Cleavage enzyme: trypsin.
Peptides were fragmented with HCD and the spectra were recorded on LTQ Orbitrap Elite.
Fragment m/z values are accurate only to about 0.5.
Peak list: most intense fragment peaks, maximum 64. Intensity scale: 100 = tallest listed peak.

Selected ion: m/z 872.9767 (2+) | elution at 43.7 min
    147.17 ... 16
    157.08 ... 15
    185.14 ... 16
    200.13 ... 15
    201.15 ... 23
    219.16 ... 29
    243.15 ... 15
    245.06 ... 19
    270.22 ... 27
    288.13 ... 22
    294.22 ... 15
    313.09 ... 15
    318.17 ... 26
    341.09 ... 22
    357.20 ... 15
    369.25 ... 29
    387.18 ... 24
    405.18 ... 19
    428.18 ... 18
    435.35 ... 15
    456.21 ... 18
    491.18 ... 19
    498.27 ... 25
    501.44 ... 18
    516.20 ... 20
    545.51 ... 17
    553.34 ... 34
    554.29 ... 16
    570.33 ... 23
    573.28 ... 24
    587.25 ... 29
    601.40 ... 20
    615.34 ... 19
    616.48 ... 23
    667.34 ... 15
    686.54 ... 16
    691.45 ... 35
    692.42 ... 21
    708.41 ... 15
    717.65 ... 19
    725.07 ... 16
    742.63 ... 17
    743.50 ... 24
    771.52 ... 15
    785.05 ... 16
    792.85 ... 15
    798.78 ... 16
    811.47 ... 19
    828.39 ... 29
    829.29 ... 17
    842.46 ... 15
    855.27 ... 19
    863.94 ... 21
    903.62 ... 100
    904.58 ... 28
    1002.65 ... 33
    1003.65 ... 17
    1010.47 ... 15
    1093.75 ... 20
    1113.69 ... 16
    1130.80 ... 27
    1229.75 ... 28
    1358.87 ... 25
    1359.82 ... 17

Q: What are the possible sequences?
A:
* GETVEVQVPDGVLKFK	high, 99%

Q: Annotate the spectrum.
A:
147.17,y1
270.22,b3-H2O
288.13,b3
294.22,y2
369.25,b4-H2O
387.18,b4
498.27,b5-H2O
516.20,b5
615.34,b6
616.48,y5-H2O
691.45,y6
692.42,y6 iso1
743.50,b7
842.46,b8
863.94,precursor-H2O++
903.62,y8
904.58,y8 iso1
1002.65,y9
1003.65,y9 iso1
1113.69,y10-NH3
1130.80,y10
1229.75,y11
1358.87,y12
1359.82,y12 iso1